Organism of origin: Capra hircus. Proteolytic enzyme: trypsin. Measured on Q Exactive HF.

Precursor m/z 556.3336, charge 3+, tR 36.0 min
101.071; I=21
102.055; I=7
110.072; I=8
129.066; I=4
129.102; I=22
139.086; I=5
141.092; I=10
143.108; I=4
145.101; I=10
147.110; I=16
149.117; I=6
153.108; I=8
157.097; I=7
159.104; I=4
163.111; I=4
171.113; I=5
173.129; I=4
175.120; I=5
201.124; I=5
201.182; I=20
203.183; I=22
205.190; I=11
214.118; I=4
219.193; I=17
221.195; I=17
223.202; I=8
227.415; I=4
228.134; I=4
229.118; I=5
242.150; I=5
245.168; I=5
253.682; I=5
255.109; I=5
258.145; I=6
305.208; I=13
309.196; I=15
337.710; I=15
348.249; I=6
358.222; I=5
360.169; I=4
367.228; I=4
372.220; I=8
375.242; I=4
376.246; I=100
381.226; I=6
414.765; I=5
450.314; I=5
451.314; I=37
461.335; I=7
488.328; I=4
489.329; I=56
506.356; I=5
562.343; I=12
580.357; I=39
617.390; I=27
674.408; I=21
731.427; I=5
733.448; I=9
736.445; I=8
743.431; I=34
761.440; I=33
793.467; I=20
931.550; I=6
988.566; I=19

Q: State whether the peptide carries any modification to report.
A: Yes. On the peptide: an iTRAQ 8-plex tag on the N-terminus and an iTRAQ 8-plex tag on K11.

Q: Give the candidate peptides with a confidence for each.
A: [iTRAQ8plex]-ALQGSLGGVEK[iTRAQ8plex]
Estimated probability: 99%

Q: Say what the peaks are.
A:
451.314,y1
580.357,y2
736.445,y4
793.467,y5
376.246,b1
489.329,b2
617.390,b3
674.408,b4
761.440,b5
931.550,b7
988.566,b8
562.343,y2-H2O
743.431,b5-H2O
348.249,a1
461.335,a2
733.448,a5
129.102,int GV-CO
157.097,int GV
171.113,int LG
173.129,int SL-CO
201.124,int SL
214.118,int GGV
228.134,int LGG
229.118,int VE
242.150,int LQ
258.145,int GSL
101.071,immonium Q
102.055,immonium E
305.208,cleaved tag

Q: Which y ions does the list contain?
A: y1, y2, y4 and y5.

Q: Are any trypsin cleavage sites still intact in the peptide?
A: Count: 0.